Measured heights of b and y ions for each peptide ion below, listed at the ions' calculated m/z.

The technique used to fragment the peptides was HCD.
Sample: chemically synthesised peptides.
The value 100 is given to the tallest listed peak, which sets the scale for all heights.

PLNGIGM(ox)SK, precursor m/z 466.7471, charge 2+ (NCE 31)
	147.1128;9 [y1]
	211.1441;50 [b2]
	234.1448;10 [y2]
	325.1870;16 [b3]
	381.1802;5 [y3]
	382.2085;12 [b4]
	438.2017;44 [y4]
	551.2858;10 [y5]
	608.3073;36 [y6]
	722.3502;100 [y7]
	835.4342;49 [y8]

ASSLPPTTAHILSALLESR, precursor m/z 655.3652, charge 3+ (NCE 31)
	159.0764;3 [b2]
	246.1084;3 [b3]
	262.1510;5 [y2]
	359.1925;1 [b4]
	391.1936;2 [y3]
	504.2776;3 [y4]
	617.3617;2 [y5]
	655.8750;1 [y12++]
	688.3988;2 [y6]
	706.3988;2 [y13++]
	754.9252;14 [y14++]
	775.4308;8 [y7]
	803.4516;100 [y15++]
	859.9936;2 [y16++]
	888.5149;7 [y8]
	903.5096;2 [y17++]
	1001.5990;3 [y9]
	1138.6578;4 [y10]
	1209.6949;1 [y11]

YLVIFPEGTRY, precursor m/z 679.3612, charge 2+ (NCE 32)
	277.1547;100 [b2]
	361.6770;11 [y6++]
	376.2231;43 [b3]
	435.2112;8 [y7++]
	489.3072;4 [b4]
	496.2514;14 [y4]
	625.2940;5 [y5]
	722.3468;97 [y6]
	869.4152;75 [y7]
	982.4993;57 [y8]
	1081.5676;38 [y9]
	1194.6517;2 [y10]